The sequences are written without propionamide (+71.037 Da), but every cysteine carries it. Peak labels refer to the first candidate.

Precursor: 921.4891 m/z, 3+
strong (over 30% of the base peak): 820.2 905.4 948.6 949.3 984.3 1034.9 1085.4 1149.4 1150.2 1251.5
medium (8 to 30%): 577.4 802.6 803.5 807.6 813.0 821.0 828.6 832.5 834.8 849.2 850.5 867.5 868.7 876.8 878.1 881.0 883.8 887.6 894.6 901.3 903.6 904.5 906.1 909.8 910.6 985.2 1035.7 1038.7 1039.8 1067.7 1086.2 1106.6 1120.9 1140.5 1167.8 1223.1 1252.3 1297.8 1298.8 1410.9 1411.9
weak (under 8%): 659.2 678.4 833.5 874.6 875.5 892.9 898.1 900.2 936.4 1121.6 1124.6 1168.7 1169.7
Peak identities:
m/z 802.6: y7
m/z 820.2: y16++
m/z 876.8: y17++
m/z 905.4: y18++
m/z 948.6: y19++
m/z 984.3: y20++
m/z 1034.9: y21++
m/z 1085.4: y22++
m/z 1120.9: y23++
m/z 1149.4: y24++
m/z 1223.1: y25++
m/z 1251.5: y26++
m/z 936.4: b10-H2O
m/z 1106.6: b12-H2O
m/z 867.5: b9 or y17-H2O++
Call: NFGFGATTASGLPGEVGGVLKPVSVWSK 90%
Explained intensity: 48%
Backbone bonds with an ion: 12 of 27
Precursor neutral mass: 2761.445 Da
Order not fixed by the main ion series: N1-F2, P13-K21, P22-K28

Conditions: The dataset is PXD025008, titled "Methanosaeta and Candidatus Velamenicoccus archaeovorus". Conditions of this sample: run type: fraction series; organism: Methanosaeta and Candidatus Velamenicoccus archaeovorus (enrichment culture); material: cells; medium: methanogenic medium with limonene as carbon source; extract: 10 000 S pellet (10kS cells); fraction: gel slice 02. Cleavage enzyme: trypsin. Acquisition: CID on LTQ Orbitrap Velos. The fragment scans are low resolution (about ±0.5 m/z).